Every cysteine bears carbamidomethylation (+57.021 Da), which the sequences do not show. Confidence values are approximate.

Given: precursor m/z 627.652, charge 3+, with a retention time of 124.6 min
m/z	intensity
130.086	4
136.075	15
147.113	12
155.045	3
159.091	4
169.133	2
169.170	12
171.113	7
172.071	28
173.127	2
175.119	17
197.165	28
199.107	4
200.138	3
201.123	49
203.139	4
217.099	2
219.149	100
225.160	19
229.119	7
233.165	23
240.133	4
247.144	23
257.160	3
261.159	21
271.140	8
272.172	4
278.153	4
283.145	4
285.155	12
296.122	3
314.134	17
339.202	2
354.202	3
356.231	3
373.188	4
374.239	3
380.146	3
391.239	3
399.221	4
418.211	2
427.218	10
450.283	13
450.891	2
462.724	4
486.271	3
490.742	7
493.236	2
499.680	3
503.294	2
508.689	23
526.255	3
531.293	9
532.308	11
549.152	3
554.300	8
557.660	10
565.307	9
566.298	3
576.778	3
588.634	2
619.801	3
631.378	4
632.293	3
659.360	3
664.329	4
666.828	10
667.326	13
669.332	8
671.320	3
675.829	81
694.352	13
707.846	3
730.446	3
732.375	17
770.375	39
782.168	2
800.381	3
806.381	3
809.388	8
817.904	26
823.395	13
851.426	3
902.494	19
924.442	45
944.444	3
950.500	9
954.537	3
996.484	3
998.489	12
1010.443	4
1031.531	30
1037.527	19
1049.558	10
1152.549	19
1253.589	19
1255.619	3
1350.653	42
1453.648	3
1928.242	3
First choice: FVGNLPTDITEEDFKR (high)
Elemental formula: C84H129N21O28; Calculated monoisotopic mass: 1879.9316 Da; Intensity explained: 57%; Species: Homo sapiens; Observed mass: 1879.934 Da; Order taken from the database: F1-V2, G3-N4, P6-T7, F14-K15
Interpreted peaks:
175.119: y1
450.283: y3
565.307: y4
694.352: y5
823.395: y6
924.442: y7
462.724: y7++
1037.527: y8
1152.549: y9
576.778: y9++
1350.653: y11
675.829: y11++
732.375: y12++
817.904: y14++
247.144: b2
418.211: b4
531.293: b5
666.828: y11-H2O++
809.388: y14-NH3++
219.149: a2
503.294: a5
171.113: internal PT-CO
172.071: internal GN
199.107: internal PT
201.123: internal DI-CO
229.119: internal DI
271.140: internal VGN
285.155: internal GNL
296.122: internal PTD-H2O
314.134: internal PTD
427.218: internal LPTD
667.326: y11-H2O++ isotope

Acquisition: The sample under study is from Homo sapiens. The sample: material: peripheral blood mononuclear cell nuclear extract; treatment: none (nuclear proteome); extract: nuclear extract, FASP digest; method: label-free, SAX fractionation; fraction: SAX pH 4. Fragmentation by HCD.